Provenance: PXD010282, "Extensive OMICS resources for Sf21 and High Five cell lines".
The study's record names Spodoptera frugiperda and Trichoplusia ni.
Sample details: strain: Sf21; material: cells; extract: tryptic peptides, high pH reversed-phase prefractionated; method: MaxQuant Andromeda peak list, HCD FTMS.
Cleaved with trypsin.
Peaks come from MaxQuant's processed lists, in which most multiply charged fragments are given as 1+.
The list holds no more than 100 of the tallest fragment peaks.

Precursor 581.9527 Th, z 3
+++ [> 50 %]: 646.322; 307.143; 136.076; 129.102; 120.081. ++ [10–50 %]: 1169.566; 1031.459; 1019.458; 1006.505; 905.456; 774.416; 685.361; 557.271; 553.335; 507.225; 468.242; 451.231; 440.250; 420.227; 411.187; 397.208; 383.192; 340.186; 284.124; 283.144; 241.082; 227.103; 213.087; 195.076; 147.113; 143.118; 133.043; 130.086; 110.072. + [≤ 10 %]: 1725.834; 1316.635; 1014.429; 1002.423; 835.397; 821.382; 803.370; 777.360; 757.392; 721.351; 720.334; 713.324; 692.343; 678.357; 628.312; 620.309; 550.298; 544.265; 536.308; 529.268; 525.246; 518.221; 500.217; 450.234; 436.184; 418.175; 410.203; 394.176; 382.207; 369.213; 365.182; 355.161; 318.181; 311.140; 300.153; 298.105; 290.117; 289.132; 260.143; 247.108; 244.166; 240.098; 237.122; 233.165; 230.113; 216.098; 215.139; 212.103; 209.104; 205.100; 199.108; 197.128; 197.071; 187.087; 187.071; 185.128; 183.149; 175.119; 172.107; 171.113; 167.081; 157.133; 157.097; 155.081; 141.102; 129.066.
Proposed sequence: QEGLFYTMKPELC(cam)K
Reliability: very high, 99%
Mods: carbamidomethylation on C13 | Molecular formula: C78H122N18O23S2 | Calculated mass: 1742.8372 Da | Backbone bonds with an ion: 9 of 13 | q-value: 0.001
Ion assignments: 129.102 is y1-18; 120.081 is imm F; 646.322 is y5; 307.143 is y2; 136.076 is imm Y; 147.113 is y1; 130.086 is y1-17; 1006.505 is y8; 283.144 is int FY-28; 774.416 is y6; 143.118 is int GL-28; 133.043 is imm C(cam); 1169.566 is y9; 557.271 is b5-18; 420.227 is y3; 227.103 is int PE; 241.082 is b2-17; 411.187 is b4-17; 340.186 is int PEL; 905.456 is y7; 410.203 is b4-18; 260.143 is int MK; 289.132 is y2-18; 500.217 is int PELC(cam); 1316.635 is y10; 230.113 is a2; 311.140 is int FY; 298.105 is b3-17; 290.117 is y2-17; 300.153 is int EGL; 240.098 is b2-18; 199.108 is int PE-28; 628.312 is y5-18; 171.113 is int GL; 318.181 is int GLF; 720.334 is b6-18; 821.382 is b7-18; 757.392 is y6-17; 187.071 is int EG